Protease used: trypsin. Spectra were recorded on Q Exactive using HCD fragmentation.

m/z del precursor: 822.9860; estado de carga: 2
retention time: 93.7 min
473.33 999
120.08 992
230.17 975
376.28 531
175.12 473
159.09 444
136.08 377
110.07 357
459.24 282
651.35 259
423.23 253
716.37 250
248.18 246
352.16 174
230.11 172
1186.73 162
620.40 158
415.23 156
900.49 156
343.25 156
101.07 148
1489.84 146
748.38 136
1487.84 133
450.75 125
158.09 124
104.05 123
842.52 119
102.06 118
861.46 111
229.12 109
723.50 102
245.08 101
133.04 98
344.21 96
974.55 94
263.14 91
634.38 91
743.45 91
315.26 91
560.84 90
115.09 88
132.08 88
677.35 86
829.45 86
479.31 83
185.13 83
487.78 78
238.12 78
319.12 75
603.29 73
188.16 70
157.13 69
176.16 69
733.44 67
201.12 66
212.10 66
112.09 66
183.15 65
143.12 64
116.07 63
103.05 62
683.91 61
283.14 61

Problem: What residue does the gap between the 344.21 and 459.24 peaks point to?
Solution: The gap amounts to 115.03; the matching residue is aspartate (D) at residue mass 115.03.

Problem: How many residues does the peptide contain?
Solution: 14 residues long.

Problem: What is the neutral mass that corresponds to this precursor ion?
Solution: 1643.957 Da, where the mass equals 2 times (m/z − 1.00728).

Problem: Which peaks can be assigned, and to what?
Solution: 175.12 = y1+, 1186.73 = y12+, 344.21 = b1+, 459.24 = b2+, 677.35 = b4+, 748.38 = b5+, 861.46 = b6+, 974.55 = b7+, 158.09 = y1-NH3+, 112.09 = immonium R-NH3, 120.08 = immonium F, 230.17 = whole tag

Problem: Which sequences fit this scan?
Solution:
1. [+229.1629]-NDFAAIILAAAGLR [near certain]

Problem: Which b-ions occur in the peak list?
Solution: b1, b2, b4, b5, b6 and b7.

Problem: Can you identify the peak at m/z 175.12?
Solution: The signal at m/z 175.12 is annotated y1+: the last residue (R), charge 1+.